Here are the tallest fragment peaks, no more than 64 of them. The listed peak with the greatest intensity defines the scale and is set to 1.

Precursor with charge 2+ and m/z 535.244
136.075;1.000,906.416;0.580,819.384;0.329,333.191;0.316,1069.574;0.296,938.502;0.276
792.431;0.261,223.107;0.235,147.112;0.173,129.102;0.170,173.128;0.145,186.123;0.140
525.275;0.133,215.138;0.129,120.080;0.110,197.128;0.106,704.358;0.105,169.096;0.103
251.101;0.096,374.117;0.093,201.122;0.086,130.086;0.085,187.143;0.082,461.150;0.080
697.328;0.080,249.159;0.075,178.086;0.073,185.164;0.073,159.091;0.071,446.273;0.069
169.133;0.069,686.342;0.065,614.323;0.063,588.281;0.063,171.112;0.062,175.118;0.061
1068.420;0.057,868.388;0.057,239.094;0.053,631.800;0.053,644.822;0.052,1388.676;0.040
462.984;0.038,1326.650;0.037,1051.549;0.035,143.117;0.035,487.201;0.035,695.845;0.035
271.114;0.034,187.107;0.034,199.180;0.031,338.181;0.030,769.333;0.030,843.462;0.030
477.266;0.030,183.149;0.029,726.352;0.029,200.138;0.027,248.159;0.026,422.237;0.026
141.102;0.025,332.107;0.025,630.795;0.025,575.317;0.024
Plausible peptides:
1. YSDEEIWK (confident, 99%)
PTMs: none
Elemental formula: C49H68N10O17
Measured neutral mass: 1068.473 Da
Order not shown by the fragments: none
Fragment assignments:
129.102 → y_1-H2O
130.086 → y_1-NH3
136.075 → Imm-Y
147.112 → y_1
159.091 → Imm-W
223.107 → a_2
251.101 → b_2
332.107 → internal SDE
333.191 → y_2
374.117 → internal DEE
446.273 → y_3
461.150 → internal SDEE
487.201 → internal DEEI
575.317 → y_4
686.342 → y_5-H2O
704.358 → y_5
819.384 → y_6
906.416 → y_7

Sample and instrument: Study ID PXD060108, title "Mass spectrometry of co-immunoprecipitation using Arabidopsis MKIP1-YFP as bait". The sample comes from Arabidopsis thaliana. Soluble leaf proteins immunoprecipitated with anti-YFP µMACS beads; TCA precipitation, microwave trypsin digestion, optional Phoenix cleanup; nanoAcquity C18 90-min gradient, Q Exactive DDA top12 HCD; MaxQuant. Conditions of this sample: strain: Col-0; extract: anti-YFP co-immunoprecipitate. The sample was digested using trypsin. Instrument of acquisition: Q Exactive. The peak lists were processed by MaxQuant, which moves fragments of known charge to their 1+ m/z.